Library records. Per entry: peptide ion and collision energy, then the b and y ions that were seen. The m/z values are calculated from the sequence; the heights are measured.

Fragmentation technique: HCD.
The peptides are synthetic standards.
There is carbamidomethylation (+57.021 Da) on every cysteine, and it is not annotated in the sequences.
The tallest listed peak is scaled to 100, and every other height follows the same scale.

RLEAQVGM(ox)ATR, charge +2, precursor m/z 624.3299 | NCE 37
175.12, 100.0 <y1>; 598.33, 40.0 <b5>; 754.42, 38.0 <b7>; 399.24, 34.0 <b3>; 697.40, 28.0 <b6>
347.20, 24.0 <y3>; 276.17, 16.0 <y2>; 377.71, 12.0 <b7++>; 349.20, 10.0 <b6++>; 901.46, 10.0 <b8>
849.42, 8.0 <y8>; 270.19, 6.0 <b2>; 299.67, 6.0 <b5++>; 470.27, 6.0 <b4>; 1091.55, 6.0 <y10>
451.23, 4.0 <b8++>; 972.49, 4.0 <b9>; 978.47, 4.0 <y9>; 1073.54, 4.0 <b10>

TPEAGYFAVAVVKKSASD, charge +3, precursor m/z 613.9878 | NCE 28
756.91, 100.0 <y15++>; 821.43, 100.0 <y16++>; 721.39, 85.3 <y14++>; 199.11, 47.1 <b2>; 611.35, 44.1 <y12++>
734.40, 35.3 <y7>; 904.51, 32.3 <y9>; 328.15, 26.5 <b3>; 635.34, 26.5 <y6>; 837.38, 26.5 <b8>
452.76, 23.5 <y9++>; 833.47, 23.5 <y8>; 869.95, 20.6 <y17++>; 399.19, 17.6 <b4>; 502.29, 17.6 <y10++>
537.81, 17.6 <y11++>; 417.24, 14.7 <y8++>; 507.24, 14.7 <y5>; 692.88, 14.7 <y13++>; 367.71, 11.8 <y7++>
766.34, 11.8 <b7>; 936.45, 11.8 <b9>; 221.08, 8.8 <y2>; 1003.58, 8.8 <y10>; 1007.48, 8.8 <b10>
619.27, 5.9 <b6>; 134.04, 2.9 <y1>; 456.21, 2.9 <b5>; 810.44, 2.9 <b16++>; 1074.62, 2.9 <y11>

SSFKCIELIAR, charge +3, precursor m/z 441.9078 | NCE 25
472.32, 100.0 <y4>; 359.24, 71.0 <y3>; 575.33, 43.0 <y9++>; 601.37, 39.0 <y5>; 246.16, 33.0 <y2>
610.27, 25.0 <b5>; 175.07, 24.0 <b2>; 723.35, 23.0 <b6>; 852.39, 23.0 <b7>; 874.48, 20.0 <y7>
618.84, 18.0 <y10++>; 501.79, 15.0 <y8++>; 175.12, 11.0 <y1>; 426.70, 9.0 <b7++>; 236.67, 7.0 <y4++>
714.45, 7.0 <y6>; 965.48, 6.0 <b8>; 180.12, 5.0 <y3++>; 450.23, 4.0 <b4>; 305.64, 3.0 <b5++>
362.18, 2.0 <b6++>

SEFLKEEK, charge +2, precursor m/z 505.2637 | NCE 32
793.45, 100.0 <y6>; 217.08, 78.0 <b2>; 533.29, 48.0 <y4>; 646.38, 45.0 <y5>; 397.23, 43.0 <y6++>
364.15, 29.0 <b3>; 276.16, 22.0 <y2>; 147.11, 18.0 <y1>; 405.20, 17.0 <y3>; 461.75, 13.0 <y7++>
734.37, 12.0 <b6>; 863.41, 7.0 <b7>; 477.23, 6.0 <b4>; 922.49, 5.0 <y7>

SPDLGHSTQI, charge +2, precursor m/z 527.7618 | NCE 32
300.12, 100.0 <b3>; 185.09, 81.0 <b2>; 870.43, 73.0 <y8>; 484.25, 54.0 <y9++>; 132.10, 53.0 <y1>
607.28, 47.0 <b6>; 642.32, 44.0 <y6>; 923.42, 40.0 <b9>; 795.36, 35.0 <b8>; 755.40, 31.0 <y7>
694.32, 30.0 <b7>; 462.21, 26.0 <b9++>; 398.19, 20.0 <b8++>; 413.20, 19.0 <b4>; 260.16, 17.0 <y2>
585.30, 16.0 <y5>; 347.66, 15.0 <b7++>; 304.15, 13.0 <b6++>; 967.48, 10.0 <y9>; 361.21, 5.0 <y3>

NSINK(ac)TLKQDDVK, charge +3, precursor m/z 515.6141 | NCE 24
672.38, 100.0 <y11++>; 615.84, 96.0 <y10++>; 715.90, 50.0 <y12++>; 246.18, 34.0 <y2>; 202.08, 20.0 <b2>
558.82, 11.0 <y9++>; 315.17, 7.0 <b3>; 650.33, 7.0 <b11++>; 147.11, 6.0 <y1>; 604.29, 4.0 <y5>
473.76, 3.0 <y8++>; 946.52, 3.0 <y8>; 361.21, 2.0 <y3>; 366.70, 2.0 <y6++>; 423.24, 2.0 <y7++>

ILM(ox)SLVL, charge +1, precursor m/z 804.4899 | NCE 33
461.24, 100.0 <b4>; 374.21, 60.2 <b3>; 574.33, 52.3 <b5>; 227.18, 30.7 <b2>; 673.40, 19.3 <b6>

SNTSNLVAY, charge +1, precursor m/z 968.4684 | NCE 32
617.29, 100.0 <b6>; 202.08, 51.0 <b2>; 504.20, 31.0 <b5>; 716.36, 19.0 <b7>; 390.16, 18.0 <b4>
303.13, 13.0 <b3>; 253.12, 11.0 <y2>; 787.39, 6.0 <b8>; 182.08, 3.0 <y1>

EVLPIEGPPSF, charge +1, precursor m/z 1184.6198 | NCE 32
447.22, 100.0 <y4>; 843.42, 36.0 <y8>; 504.25, 19.0 <y5>; 350.17, 17.0 <y3>; 229.12, 5.0 <b2>
633.29, 5.0 <y6>; 956.51, 5.0 <y9>; 439.26, 3.0 <b4>

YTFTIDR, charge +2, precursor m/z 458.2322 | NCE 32
651.35, 100.0 <y5>; 504.28, 44.0 <y4>; 752.39, 41.0 <y6>; 175.12, 28.0 <y1>; 265.12, 14.0 <b2>
403.23, 13.0 <y3>; 290.15, 5.0 <y2>; 326.18, 2.0 <y5++>

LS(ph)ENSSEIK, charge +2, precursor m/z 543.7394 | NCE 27
677.35, 100.0 <y6>; 260.20, 88.0 <y2>; 973.39, 78.0 <y8>; 806.39, 71.0 <y7>; 563.30, 64.0 <y5>
147.11, 61.0 <y1>; 281.09, 31.0 <b2>; 476.27, 30.0 <y4>; 389.24, 10.0 <y3>; 339.18, 6.0 <y6++>
410.13, 5.0 <b3>

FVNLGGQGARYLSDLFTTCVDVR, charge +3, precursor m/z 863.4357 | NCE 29
1058.02, 100.0 <y19++>; 274.19, 84.3 <y2>; 361.19, 81.4 <b3>; 850.41, 68.6 <y7>; 997.48, 50.0 <y8>
1171.58, 50.0 <y21++>; 247.14, 42.8 <b2>; 749.36, 37.1 <y6>; 1029.51, 27.1 <y18++>; 1114.56, 25.7 <y20++>
648.31, 22.9 <y5>; 739.87, 20.0 <b14++>; 1110.56, 17.1 <y9>; 175.12, 15.7 <y1>; 1312.62, 14.3 <y11>
474.27, 12.9 <b4>; 773.39, 12.9 <b8>; 936.97, 11.4 <y16++>; 1478.74, 8.6 <b14>; 488.28, 7.1 <y4>
796.41, 7.1 <b15++>; 1001.00, 7.1 <y17++>; 1225.59, 7.1 <y10>; 389.21, 5.7 <y3>; 588.31, 5.7 <b6>
713.36, 5.7 <y12++>; 1276.68, 5.7 <b12>; 582.30, 4.3 <b11++>; 716.37, 4.3 <b7>